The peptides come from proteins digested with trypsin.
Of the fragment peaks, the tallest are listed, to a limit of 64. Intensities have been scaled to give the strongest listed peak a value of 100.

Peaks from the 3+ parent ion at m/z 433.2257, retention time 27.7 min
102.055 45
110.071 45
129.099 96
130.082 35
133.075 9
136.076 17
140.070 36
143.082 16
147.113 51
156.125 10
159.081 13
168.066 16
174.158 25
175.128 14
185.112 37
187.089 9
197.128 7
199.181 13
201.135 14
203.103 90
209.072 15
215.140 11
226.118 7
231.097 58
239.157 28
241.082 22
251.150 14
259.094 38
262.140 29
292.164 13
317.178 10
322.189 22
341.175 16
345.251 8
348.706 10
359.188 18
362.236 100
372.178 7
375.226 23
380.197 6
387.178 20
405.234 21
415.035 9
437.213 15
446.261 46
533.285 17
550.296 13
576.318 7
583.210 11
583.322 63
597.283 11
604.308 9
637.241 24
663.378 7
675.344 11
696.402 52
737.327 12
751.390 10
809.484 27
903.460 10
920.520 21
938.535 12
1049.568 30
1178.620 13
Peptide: TEEEILHALDK 0.50; else TEEEIIHALDK 0.50
Neutral mass: 1296.655 Da
Labelled peaks (first sequence): Imm-E at 102.055, Imm-H at 110.071, y1 at 147.113, a2 at 203.103, b2 at 231.097, y2 at 262.140, y5²⁺ at 292.164, LHA internal at 322.189, y6²⁺ at 348.706, EEI internal at 372.178, y3 at 375.226, HALD internal at 437.213, y4 at 446.261, y5 at 583.322, y6 at 696.402, y7 at 809.484, y8-H2O at 920.520, y8 at 938.535, y9-H2O at 1049.568, y10-H2O at 1178.620